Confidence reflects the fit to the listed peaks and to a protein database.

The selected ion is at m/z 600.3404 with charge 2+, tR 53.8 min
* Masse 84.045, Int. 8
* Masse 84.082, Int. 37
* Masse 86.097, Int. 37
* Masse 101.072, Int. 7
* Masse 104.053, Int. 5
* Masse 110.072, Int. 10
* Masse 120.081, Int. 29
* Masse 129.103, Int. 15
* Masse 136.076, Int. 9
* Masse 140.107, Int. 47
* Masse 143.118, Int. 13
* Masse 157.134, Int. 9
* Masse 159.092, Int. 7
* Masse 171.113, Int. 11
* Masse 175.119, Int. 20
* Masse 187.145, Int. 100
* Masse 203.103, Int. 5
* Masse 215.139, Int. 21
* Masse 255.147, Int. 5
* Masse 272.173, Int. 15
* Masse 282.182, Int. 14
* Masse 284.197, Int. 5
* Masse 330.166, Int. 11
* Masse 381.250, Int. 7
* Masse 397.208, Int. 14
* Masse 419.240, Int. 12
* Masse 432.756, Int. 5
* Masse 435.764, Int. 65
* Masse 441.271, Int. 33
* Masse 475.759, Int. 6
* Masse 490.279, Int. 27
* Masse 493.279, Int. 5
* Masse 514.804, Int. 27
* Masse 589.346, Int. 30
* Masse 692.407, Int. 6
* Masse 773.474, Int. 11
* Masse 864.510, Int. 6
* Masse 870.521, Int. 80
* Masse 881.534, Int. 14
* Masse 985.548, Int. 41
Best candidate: TIDPK[Propionyl]VAFPR 0.90
Formula: C56H90N14O15 | Calculated monoisotopic mass: 1198.6710 Da | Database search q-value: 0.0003 | Measured neutral mass: 1198.666 Da | Stretches of unproven order: T1-I2
Marked peaks:
* Masse 84.045, Int. 8 n/a
* Masse 84.082, Int. 37 n/a
* Masse 86.097, Int. 37 imm(L/I)
* Masse 101.072, Int. 7 n/a
* Masse 104.053, Int. 5 n/a
* Masse 110.072, Int. 10 n/a
* Masse 120.081, Int. 29 imm(F)
* Masse 129.103, Int. 15 n/a
* Masse 136.076, Int. 9 n/a
* Masse 140.107, Int. 47 n/a
* Masse 143.118, Int. 13 int. VA-28
* Masse 157.134, Int. 9 n/a
* Masse 159.092, Int. 7 n/a
* Masse 171.113, Int. 11 int. VA
* Masse 175.119, Int. 20 y1
* Masse 187.145, Int. 100 a2
* Masse 203.103, Int. 5 n/a
* Masse 215.139, Int. 21 b2
* Masse 255.147, Int. 5 y2-17
* Masse 272.173, Int. 15 y2
* Masse 282.182, Int. 14 int. PK[Propionyl]
* Masse 284.197, Int. 5 int. K[Propionyl]V
* Masse 330.166, Int. 11 b3
* Masse 381.250, Int. 7 int. PK[Propionyl]V
* Masse 397.208, Int. 14 int. DPK[Propionyl]
* Masse 419.240, Int. 12 y3
* Masse 432.756, Int. 5 n/a
* Masse 435.764, Int. 65 y7(2+)
* Masse 441.271, Int. 33 n/a
* Masse 475.759, Int. 6 n/a
* Masse 490.279, Int. 27 y4
* Masse 493.279, Int. 5 y8(2+)
* Masse 514.804, Int. 27 n/a
* Masse 589.346, Int. 30 y5
* Masse 692.407, Int. 6 n/a
* Masse 773.474, Int. 11 y6
* Masse 864.510, Int. 6 n/a
* Masse 870.521, Int. 80 y7
* Masse 881.534, Int. 14 n/a
* Masse 985.548, Int. 41 y8

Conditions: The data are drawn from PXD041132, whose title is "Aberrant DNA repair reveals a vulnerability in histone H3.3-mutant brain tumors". Sample from Homo sapiens. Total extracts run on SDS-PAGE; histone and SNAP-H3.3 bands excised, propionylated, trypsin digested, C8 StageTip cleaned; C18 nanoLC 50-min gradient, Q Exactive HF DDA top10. Sample conditions: strain: U2OS; material: cells (histone gel bands from total extract). The enzyme used for digestion was trypsin. Fragmentation by HCD; spectra measured on Q Exactive HF.